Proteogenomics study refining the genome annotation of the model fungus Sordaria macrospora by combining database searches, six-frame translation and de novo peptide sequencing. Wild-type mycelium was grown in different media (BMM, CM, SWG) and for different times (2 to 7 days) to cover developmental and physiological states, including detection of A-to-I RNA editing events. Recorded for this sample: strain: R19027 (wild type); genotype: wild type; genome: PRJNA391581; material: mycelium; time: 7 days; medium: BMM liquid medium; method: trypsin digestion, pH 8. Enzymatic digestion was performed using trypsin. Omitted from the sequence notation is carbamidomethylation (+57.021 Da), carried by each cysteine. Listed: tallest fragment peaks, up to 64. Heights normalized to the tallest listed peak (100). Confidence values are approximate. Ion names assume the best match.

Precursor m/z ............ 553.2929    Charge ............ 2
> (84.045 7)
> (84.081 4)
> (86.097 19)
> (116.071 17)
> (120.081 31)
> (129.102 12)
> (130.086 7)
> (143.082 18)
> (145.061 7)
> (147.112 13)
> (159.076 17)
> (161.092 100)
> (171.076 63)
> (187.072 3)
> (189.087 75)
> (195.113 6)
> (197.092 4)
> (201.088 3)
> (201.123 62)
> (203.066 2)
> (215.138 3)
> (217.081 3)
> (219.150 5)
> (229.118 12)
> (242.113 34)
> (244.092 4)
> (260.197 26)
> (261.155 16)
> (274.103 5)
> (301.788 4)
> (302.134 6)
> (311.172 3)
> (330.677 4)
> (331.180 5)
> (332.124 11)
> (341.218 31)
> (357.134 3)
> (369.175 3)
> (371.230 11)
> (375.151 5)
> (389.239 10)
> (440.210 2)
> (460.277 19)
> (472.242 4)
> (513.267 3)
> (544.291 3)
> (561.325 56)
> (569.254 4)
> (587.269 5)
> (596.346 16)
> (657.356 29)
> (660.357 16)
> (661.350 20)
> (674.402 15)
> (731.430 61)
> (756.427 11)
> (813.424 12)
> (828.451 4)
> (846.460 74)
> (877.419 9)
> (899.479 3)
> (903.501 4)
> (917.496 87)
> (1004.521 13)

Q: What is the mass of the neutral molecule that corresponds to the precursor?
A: Mass (neutral) 1104.571 Da, computed as (m/z − 1.00728) × 2.

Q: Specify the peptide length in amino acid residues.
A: Its length is 11 residues.

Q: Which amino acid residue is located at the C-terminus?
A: That is lysine (K).

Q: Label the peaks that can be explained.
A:
147.112	y1 +K
260.197	y2 +L
389.239	y3 +E
460.277	y4 +A
561.325	y5 +T
674.402	y6 +L
731.430	y7 +G
846.460	y8 +N(+0.98)
917.496	y9 +A
1004.521	y10 +S
189.087	b2 +TS
375.151	b4 +AN(+0.98)
129.102	y1-H2O
130.086	y1-NH3
371.230	y3-H2O
828.451	y8-H2O
899.479	y9-H2O
171.076	b2-H2O
242.113	b3-H2O
161.092	a2
544.291	precursor-H2O(2+)
159.076	internal SA
187.072	internal AN(+0.98)
201.088	internal AE
215.138	internal LT
244.092	internal AN(+0.98)G
274.103	internal SAN(+0.98)
302.134	internal TAE
84.045	imm E-H2O
84.081	imm K-NH3
86.097	imm L/I

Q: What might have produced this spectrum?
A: TSAN(+0.98)GLTAELK
Conf.: very strong, 99%

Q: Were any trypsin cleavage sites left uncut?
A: There are none.

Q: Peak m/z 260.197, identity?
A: m/z 260.197 is y2: the last 2 residues (LK), charge 1+.